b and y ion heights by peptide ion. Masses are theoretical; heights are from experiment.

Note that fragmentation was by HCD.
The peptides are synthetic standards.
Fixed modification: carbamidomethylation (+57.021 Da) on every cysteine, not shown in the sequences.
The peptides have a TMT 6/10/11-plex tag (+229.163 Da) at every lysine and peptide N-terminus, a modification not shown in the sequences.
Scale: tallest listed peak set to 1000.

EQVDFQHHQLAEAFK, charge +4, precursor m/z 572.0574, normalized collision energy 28
	262.176 : 300 = y2++
	297.694 : 60 = y3++
	362.216 : 10 = y4++
	376.276 : 990 = y1
	460.228 : 490 = b9+++
	487.271 : 100 = b2
	497.923 : 510 = b10+++
	521.602 : 600 = b11+++
	523.344 : 1000 = y2
	528.954 : 20 = y11+++
	557.280 : 50 = b7++
	564.616 : 820 = b12+++
	567.297 : 10 = y12+++
	586.340 : 30 = b3
	586.835 : 20 = y8++
	588.295 : 410 = b13+++
	594.381 : 560 = y3
	625.809 : 230 = b8++
	637.318 : 10 = b14+++
	655.364 : 30 = y9++
	689.839 : 490 = b9++
	701.367 : 180 = b4
	719.394 : 10 = y10++
	723.424 : 280 = y4
	746.381 : 320 = b10++
	781.899 : 280 = b11++
	792.928 : 20 = y11++
	794.461 : 110 = y5
	846.421 : 380 = b12++
	848.435 : 20 = b5
	850.441 : 20 = y12++
	881.939 : 250 = b13++
	976.494 : 30 = b6
	1113.553 : 30 = b7

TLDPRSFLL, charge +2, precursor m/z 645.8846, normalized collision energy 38
	245.186 : 10 = y2
	331.218 : 60 = b1
	444.302 : 50 = b2
	559.329 : 1000 = b3
	732.440 : 750 = y6

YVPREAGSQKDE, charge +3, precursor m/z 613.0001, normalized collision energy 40
	373.232 : 167 = b4++
	393.234 : 571 = b1
	437.753 : 71 = b5++
	492.302 : 1000 = b2
	609.327 : 95 = b9++
	620.345 : 190 = y3
	673.349 : 214 = y10++
	722.883 : 119 = y11++
	748.404 : 119 = y4
	835.436 : 119 = y5
	892.457 : 190 = y6
	963.494 : 119 = y7

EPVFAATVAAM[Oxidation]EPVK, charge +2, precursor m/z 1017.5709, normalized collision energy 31
	359.213 : 1000 = b1
	376.276 : 470 = y1
	456.266 : 70 = b2
	475.344 : 20 = y2
	555.334 : 250 = b3
	572.397 : 880 = y3
	701.440 : 180 = y4
	702.402 : 260 = b4
	773.440 : 270 = b5
	838.468 : 40 = y14++
	844.477 : 210 = b6
	848.475 : 70 = y5
	919.512 : 110 = y6
	945.524 : 160 = b7
	990.549 : 210 = y7
	1044.593 : 160 = b8
	1089.618 : 60 = y8
	1115.630 : 170 = b9
	1186.667 : 100 = b10
	1190.665 : 70 = y9
	1261.702 : 60 = y10
	1332.740 : 40 = y11
	1333.702 : 40 = b11
	1462.745 : 20 = b12
	1675.929 : 30 = y14

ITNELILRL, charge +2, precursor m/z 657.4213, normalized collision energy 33
	132.102 : 20 = y1
	288.203 : 90 = y2
	343.254 : 570 = b1
	401.287 : 70 = y3
	444.302 : 120 = b2
	558.345 : 80 = b3
	591.874 : 1000 = b8++
	627.455 : 340 = y5
	687.387 : 590 = b4
	756.498 : 50 = y6
	800.472 : 470 = b5
	870.541 : 90 = y7
	913.556 : 330 = b6
	971.588 : 420 = y8
	1026.640 : 100 = b7

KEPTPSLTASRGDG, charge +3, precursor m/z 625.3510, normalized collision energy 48
	191.066 : 90 = y2
	248.088 : 40 = y3
	294.218 : 440 = b1++
	358.739 : 1000 = b2++
	404.189 : 130 = y4
	407.265 : 440 = b3++
	457.789 : 490 = b4++
	491.221 : 130 = y5
	506.316 : 40 = b5++
	549.832 : 520 = b6++
	562.258 : 170 = y6
	587.428 : 240 = b1
	606.374 : 70 = b7++
	656.897 : 30 = b8++
	663.306 : 230 = y7
	716.471 : 150 = b2
	776.390 : 140 = y8
	863.422 : 190 = y9
	914.571 : 40 = b4
	960.474 : 320 = y10
	1061.522 : 20 = y11
	1158.575 : 170 = y12
	1287.618 : 30 = y13

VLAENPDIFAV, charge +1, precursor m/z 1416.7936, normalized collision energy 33
	329.239 : 440 = b1
	442.323 : 500 = b2
	513.360 : 480 = b3
	642.402 : 800 = b4
	661.356 : 50 = y6
	756.445 : 1000 = b5
	853.498 : 110 = b6
	968.525 : 920 = b7
	1081.609 : 340 = b8
	1228.677 : 230 = b9
	1299.715 : 120 = b10

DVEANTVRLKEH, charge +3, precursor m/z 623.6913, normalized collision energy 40
	156.077 : 1000 = y1
	285.119 : 90 = y2
	321.692 : 10 = y3++
	345.197 : 910 = b1
	378.234 : 40 = y4++
	444.266 : 290 = b2
	456.285 : 20 = y5++
	505.819 : 20 = y6++
	556.343 : 40 = y7++
	557.806 : 110 = b8++
	573.308 : 550 = b3
	613.364 : 30 = y8++
	614.348 : 40 = b9++
	642.377 : 110 = y3
	644.345 : 290 = b4
	648.883 : 130 = y9++
	713.404 : 40 = y10++
	755.461 : 120 = y4
	758.388 : 230 = b5
	762.938 : 180 = y11++
	859.436 : 150 = b6
	958.504 : 50 = b7

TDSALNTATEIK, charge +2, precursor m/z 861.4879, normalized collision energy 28
	331.218 : 250 = b1
	376.276 : 900 = y1
	446.245 : 1000 = b2
	489.360 : 570 = y2
	533.277 : 200 = b3
	604.314 : 440 = b4
	618.402 : 190 = y3
	717.398 : 440 = b5
	719.450 : 320 = y4
	790.487 : 320 = y5
	831.441 : 380 = b6
	891.535 : 310 = y6
	932.489 : 230 = b7
	1003.526 : 180 = b8
	1005.578 : 380 = y7
	1104.573 : 130 = b9
	1118.662 : 200 = y8
	1189.699 : 110 = y9
	1233.616 : 350 = b10
	1276.731 : 500 = y10
	1346.700 : 300 = b11
	1391.758 : 140 = y11

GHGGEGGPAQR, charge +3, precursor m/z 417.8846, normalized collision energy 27
	175.119 : 180 = y1
	212.629 : 440 = b2++
	236.137 : 590 = y4++
	241.140 : 480 = b3++
	264.648 : 120 = y5++
	269.650 : 770 = b4++
	287.192 : 60 = b1
	293.159 : 30 = y6++
	303.178 : 100 = y2
	334.172 : 880 = b5++
	362.682 : 530 = b6++
	374.215 : 150 = y3
	391.193 : 560 = b7++
	414.702 : 30 = y9++
	424.251 : 390 = b2
	439.720 : 70 = b8++
	471.267 : 520 = y4
	475.238 : 60 = b9++
	481.272 : 80 = b3
	528.289 : 330 = y5
	538.294 : 140 = b4
	585.310 : 1000 = y6
	667.336 : 150 = b5
	714.353 : 190 = y7
	724.358 : 80 = b6
	771.374 : 150 = y8
	781.379 : 120 = b7
	828.396 : 90 = y9